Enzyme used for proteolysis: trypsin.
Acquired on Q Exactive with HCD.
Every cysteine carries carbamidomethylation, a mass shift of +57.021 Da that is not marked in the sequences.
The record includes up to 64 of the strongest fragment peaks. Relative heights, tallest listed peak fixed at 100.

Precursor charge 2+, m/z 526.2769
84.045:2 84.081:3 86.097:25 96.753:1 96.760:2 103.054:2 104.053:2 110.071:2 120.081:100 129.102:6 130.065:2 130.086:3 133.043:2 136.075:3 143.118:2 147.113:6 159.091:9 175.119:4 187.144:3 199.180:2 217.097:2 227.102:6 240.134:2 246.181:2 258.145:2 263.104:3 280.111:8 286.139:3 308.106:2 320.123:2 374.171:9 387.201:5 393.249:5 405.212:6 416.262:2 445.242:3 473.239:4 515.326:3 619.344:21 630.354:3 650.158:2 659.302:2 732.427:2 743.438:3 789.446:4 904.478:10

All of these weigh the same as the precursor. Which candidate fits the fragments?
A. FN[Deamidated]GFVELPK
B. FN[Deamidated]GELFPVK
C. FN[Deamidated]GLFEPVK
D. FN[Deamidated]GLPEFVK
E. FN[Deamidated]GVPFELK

Which one? D, FN[Deamidated]GLPEFVK. Looking at matched b and y ions, we get 6 for A, 7 for B, 8 for C, 10 for D and 6 for E.

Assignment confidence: 0.99
Peak labels:
| m/z | ion |
|---|---|
| 147.113 | y1 |
| 246.181 | y2 |
| 393.249 | y3 |
| 619.344 | y5 |
| 732.427 | y6 |
| 789.446 | y7 |
| 904.478 | y8 |
| 263.104 | b2 |
| 320.123 | b3 |
| 659.302 | b6 |
| 129.102 | y1-H2O |
| 130.086 | y1-NH3 |
| 227.102 | internal PE |
| 286.139 | internal N[Deamidated]GL |
| 374.171 | internal PEF |
| 473.239 | internal PEFV |
| 84.045 | imm E-H2O |
| 84.081 | imm K-NH3 |
| 86.097 | imm L/I |
| 120.081 | imm F |